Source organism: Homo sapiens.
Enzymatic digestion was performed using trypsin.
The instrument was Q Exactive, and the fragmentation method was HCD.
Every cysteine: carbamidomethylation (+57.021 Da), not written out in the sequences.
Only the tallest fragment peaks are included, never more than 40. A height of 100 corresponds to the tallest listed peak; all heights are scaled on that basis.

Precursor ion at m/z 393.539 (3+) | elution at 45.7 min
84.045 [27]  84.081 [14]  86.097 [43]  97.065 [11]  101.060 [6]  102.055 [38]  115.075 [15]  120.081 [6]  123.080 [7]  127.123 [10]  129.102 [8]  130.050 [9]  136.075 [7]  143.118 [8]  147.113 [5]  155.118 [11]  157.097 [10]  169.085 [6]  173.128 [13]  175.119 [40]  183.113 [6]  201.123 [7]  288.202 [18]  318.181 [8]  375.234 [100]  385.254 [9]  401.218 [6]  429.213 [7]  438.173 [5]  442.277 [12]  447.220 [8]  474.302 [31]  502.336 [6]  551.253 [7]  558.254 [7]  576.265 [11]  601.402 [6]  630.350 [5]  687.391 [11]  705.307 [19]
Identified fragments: {"175.119": "y1 +R", "288.202": "y2 +L", "375.234": "y3 +S", "474.302": "y4 +V", "155.118": "b1 +[+26.0157]-K", "318.181": "b2 +Y", "447.220": "b3 +E", "576.265": "b4 +E", "705.307": "b5 +E", "429.213": "b3-H2O", "558.254": "b4-H2O", "127.123": "a1", "173.128": "int(SL-CO)", "183.113": "int(SL-H2O)", "201.123": "int(SL)", "84.045": "E-H2O immonium", "84.081": "K-NH3 immonium", "86.097": "L/I immonium", "102.055": "E immonium", "136.075": "Y immonium"}
Possible identities:
* [+26.0157]-KYEEEVSLR (confidence 85%)
Modifications: an acetaldehyde adduct on the N-terminus | Calculated monoisotopic mass: 1177.5979 Da | Intensity explained: 73% | Bonds covered: 8 of 8 | Measured neutral mass: 1177.595 Da